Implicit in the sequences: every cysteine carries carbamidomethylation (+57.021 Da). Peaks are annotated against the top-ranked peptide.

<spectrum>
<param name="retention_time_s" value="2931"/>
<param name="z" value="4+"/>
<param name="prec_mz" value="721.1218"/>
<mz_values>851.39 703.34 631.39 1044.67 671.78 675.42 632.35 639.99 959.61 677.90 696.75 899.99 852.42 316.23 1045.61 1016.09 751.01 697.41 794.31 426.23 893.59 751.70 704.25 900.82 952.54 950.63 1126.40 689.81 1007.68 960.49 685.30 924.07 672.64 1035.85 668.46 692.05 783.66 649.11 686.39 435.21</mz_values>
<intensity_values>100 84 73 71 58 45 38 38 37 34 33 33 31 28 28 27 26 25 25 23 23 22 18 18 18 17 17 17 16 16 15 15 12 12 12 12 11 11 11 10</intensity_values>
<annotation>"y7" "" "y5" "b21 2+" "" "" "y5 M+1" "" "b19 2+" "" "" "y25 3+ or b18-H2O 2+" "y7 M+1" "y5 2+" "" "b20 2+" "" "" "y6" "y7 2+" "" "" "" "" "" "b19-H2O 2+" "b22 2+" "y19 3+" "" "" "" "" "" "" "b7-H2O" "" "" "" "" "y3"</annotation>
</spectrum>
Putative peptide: IAPSFAVESTEDALKAADTIGYPVM[Oxidation]IR [probable]
Mods: oxidation on M25
Elemental formula: C128H205N31O42S
Calculated monoisotopic mass: 2880.4579 Da
Explained intensity: 48%
Species: Equus caballus
Measured neutral mass: 2880.458 Da
Residues the ladder does not order: I1-E8, S9-T19, P23-V24, M25-R27

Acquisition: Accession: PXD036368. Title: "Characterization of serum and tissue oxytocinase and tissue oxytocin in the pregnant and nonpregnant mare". In terms of species, the sample is from Equus caballus. Digestion: trypsin. MS used: Orbitrap Fusion. Fragments were measured at unit resolution, so match them within 0.5 m/z.